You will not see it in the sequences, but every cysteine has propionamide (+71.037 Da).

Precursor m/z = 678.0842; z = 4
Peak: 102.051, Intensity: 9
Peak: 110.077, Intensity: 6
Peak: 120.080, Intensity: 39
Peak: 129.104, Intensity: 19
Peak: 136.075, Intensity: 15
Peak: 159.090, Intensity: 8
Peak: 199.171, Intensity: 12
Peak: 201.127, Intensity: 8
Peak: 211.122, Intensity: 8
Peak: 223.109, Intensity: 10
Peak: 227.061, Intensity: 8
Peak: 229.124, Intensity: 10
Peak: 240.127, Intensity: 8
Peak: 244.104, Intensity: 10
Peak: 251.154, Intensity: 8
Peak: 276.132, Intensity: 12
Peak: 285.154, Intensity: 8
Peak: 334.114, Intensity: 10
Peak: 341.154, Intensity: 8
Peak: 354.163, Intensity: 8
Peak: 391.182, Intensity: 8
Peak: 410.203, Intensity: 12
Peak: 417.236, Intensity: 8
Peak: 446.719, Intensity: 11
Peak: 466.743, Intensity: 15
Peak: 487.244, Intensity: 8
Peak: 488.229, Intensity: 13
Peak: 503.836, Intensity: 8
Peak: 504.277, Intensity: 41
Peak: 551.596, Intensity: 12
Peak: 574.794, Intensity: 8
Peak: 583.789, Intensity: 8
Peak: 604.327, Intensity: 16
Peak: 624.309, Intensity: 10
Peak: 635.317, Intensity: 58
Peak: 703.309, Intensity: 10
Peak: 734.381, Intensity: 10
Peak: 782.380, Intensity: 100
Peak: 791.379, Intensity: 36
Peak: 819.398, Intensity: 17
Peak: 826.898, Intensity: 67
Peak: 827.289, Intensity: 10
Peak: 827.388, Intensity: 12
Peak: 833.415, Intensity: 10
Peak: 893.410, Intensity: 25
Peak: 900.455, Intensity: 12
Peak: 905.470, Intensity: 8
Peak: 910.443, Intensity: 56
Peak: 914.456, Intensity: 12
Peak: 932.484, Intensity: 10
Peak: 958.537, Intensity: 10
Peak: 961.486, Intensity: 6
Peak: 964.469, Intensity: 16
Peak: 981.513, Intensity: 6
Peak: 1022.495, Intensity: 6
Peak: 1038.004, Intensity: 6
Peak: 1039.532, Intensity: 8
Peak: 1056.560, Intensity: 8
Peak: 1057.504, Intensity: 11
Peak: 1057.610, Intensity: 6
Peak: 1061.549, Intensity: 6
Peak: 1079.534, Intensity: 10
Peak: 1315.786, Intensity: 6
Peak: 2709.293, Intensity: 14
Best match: RMEAPPHIFSVSDNAFQFMLTDR (0.90)
Formula: C120H181N33O35S2 | Error: +8.8 ppm | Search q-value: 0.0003 | Precursor neutral mass: 2708.308 Da | Residues the ladder does not order: R1-A4, P5-H7, V11-N14, L20-R23
Fragment assignments: y4 at 504.277, y5 at 635.317, y6 at 782.380, y7 at 910.443, y8 at 1057.504, b4 at 488.229, b7 at 819.398, b7++ at 410.203, b8 at 932.484, b8++ at 466.743, b9 at 1079.534, b10++ at 583.789, b14++ at 791.379, b15++ at 826.898, b15+++ at 551.596, b17++ at 964.469, b18++ at 1038.004, y4-NH3 at 487.244, y7-NH3 at 893.410, y7-H2O++ at 446.719, b8-H2O at 914.456, b9-H2O at 1061.549, b10-H2O++ at 574.794, precursor at 2709.293, internal FQ at 276.132, immonium F at 120.080

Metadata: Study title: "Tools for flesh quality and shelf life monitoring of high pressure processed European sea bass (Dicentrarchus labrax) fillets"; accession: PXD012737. The sample was obtained from Dicentrarchus labrax. The sample: run type: pooled QC. Proteins were subjected to digestion with trypsin. Note that the instrument was TripleTOF 5600.